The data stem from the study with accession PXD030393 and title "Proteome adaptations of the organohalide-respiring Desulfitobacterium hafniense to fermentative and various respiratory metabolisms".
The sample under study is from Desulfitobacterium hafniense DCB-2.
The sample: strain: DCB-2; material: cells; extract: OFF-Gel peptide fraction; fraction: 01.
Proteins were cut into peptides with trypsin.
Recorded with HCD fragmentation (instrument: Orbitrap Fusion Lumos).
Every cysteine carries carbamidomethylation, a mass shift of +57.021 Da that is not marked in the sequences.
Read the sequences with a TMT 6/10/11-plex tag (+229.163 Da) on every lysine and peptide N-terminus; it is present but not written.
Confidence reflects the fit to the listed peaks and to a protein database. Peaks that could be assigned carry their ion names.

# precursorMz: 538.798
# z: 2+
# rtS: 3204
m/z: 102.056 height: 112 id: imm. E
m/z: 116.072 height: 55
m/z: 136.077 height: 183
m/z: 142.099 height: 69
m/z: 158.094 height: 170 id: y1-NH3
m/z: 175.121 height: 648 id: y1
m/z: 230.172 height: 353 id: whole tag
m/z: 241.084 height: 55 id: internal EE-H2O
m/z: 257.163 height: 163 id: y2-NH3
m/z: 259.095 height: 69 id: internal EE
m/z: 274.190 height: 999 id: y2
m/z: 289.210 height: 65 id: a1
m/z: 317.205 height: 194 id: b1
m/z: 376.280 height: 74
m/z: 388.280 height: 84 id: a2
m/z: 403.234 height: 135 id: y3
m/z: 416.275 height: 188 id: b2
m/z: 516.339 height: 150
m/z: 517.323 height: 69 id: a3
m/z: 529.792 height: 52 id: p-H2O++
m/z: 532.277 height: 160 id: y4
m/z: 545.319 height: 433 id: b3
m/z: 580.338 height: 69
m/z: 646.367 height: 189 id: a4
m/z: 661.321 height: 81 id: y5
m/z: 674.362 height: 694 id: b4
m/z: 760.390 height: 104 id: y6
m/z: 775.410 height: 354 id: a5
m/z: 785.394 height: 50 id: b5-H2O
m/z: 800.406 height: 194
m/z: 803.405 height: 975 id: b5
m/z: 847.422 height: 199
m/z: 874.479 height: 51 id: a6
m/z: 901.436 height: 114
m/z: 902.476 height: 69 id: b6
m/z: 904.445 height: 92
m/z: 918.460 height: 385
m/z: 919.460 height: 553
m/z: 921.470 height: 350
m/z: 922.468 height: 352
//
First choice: SVEEEVR
Estimated probability: 0.99
Modifications: only the fixed ones
Calculated mass: 1075.5712 Da
Intensity explained: 70%
Backbone bonds with an ion: 6 of 6
Protein's organism: Desulfitobacterium hafniense
Cleavage: one end was not made by the enzyme